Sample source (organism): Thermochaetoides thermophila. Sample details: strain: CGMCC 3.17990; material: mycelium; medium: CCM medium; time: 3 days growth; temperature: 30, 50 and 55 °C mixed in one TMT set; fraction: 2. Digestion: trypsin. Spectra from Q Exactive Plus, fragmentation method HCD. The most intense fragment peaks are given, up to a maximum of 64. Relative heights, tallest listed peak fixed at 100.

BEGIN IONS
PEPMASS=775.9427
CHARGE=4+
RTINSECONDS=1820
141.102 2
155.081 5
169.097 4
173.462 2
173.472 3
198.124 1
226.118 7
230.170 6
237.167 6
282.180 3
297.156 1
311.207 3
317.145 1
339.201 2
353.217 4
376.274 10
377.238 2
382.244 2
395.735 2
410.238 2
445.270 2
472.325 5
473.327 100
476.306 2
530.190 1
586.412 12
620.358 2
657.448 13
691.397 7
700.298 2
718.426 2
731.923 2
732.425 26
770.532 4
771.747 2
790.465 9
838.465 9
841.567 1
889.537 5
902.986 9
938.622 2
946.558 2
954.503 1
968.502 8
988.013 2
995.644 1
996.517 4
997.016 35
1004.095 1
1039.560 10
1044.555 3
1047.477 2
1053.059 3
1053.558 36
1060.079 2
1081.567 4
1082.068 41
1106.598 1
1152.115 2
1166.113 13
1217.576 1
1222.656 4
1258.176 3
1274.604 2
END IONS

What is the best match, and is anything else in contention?
(+229.16)-FVGSAVVGC(+57.02)K(+229.16)PDEMGIGPALAIPK(+229.16)
Estimated confidence: 99%
Not ruled out: none

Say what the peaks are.
m/z 376.274: y1
m/z 473.327: y2
m/z 237.167: y2++
m/z 586.412: y3
m/z 657.448: y4
m/z 770.532: y5
m/z 841.567: y6
m/z 938.622: y7
m/z 995.644: y8
m/z 377.238: b1
m/z 476.306: b2
m/z 620.358: b4
m/z 691.397: b5
m/z 790.465: b6
m/z 889.537: b7
m/z 946.558: b8
m/z 732.425: b10++
m/z 838.465: b12++
m/z 902.986: b13++
m/z 968.502: b14++
m/z 997.016: b15++
m/z 1053.558: b16++
m/z 1082.068: b17++
m/z 1166.113: b19++
m/z 1222.656: b20++
m/z 1258.176: b21++
m/z 988.013: b15-H2O++
m/z 1044.555: b16-H2O++
m/z 141.102: internal-PA-CO
m/z 155.081: internal-GP
m/z 169.097: internal-PA
m/z 226.118: internal-GPA
m/z 282.180: internal-PAL
m/z 339.201: internal-IGPA
m/z 353.217: internal-PALA
m/z 530.190: internal-PDEMG
m/z 230.170: intact tag